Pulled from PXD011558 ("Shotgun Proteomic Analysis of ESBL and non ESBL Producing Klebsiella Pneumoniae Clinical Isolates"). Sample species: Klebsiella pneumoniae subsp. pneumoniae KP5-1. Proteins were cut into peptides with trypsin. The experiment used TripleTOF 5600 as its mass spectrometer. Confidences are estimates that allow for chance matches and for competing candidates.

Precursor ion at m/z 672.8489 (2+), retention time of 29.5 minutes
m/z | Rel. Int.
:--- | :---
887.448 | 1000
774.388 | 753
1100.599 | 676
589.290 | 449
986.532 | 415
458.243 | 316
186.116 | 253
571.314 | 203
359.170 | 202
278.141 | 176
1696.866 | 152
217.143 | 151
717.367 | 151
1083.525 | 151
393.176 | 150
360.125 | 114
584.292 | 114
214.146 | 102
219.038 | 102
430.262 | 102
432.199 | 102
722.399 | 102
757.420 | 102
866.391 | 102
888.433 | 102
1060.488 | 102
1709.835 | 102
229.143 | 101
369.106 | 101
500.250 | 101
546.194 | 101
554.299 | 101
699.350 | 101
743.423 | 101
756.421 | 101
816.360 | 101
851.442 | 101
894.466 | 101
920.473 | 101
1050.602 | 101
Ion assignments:
ion	m/z
a2+	217.14
b3+	359.17
y3+	393.18
b4+	458.24
b5-NH3+	554.30
b5+	571.31
y5+	589.29
y6-H2O+	699.35
y6+	717.37
b7+	756.42
y7+	774.39
y8+	887.45
y9+	986.53
y10-NH3+	1083.53
y10+	1100.60
Proposed peptide: IMNVLGQPVDMK, 0.99
Mods: none
Monoisotopic mass: 1343.6941 Da
Bonds covered: 7 of 11
From protein: ATP synthase subunit beta (atpD, A6TG36)
Position in protein: 88-99
Organism: Klebsiella pneumoniae
Measured neutral mass: 1343.683 Da
Stretches of unproven order: I1-M2, P8-V9, D10-K12